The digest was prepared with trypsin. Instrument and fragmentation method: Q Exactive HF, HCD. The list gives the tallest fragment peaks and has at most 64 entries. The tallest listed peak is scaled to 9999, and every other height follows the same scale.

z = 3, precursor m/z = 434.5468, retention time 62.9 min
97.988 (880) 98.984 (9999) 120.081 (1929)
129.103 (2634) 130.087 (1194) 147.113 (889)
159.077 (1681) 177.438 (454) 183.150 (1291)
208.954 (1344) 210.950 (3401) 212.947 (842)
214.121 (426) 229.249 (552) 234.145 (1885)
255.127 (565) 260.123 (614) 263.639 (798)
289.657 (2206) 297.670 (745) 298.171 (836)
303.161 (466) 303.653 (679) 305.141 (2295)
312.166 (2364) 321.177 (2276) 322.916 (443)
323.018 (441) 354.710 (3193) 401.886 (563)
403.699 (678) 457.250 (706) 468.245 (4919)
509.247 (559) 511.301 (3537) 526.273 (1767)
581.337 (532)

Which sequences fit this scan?
KRDGS[Phospho]PIFSSK (prob. 0.99)

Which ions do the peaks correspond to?
147.113,y1
234.145,y2
321.177,y3
468.245,y4
457.250,b4
129.103,y1-H2O
130.087,y1-NH3
526.273,b5-H3PO4
263.639,b5-H3PO4++
312.166,b6-H3PO4++
401.886,p-H3PO4+++
120.081,imm(F)

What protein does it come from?
U2 snRNP-associated SURP motif-containing protein (sap-140, Q95YF1), residues 745 to 755.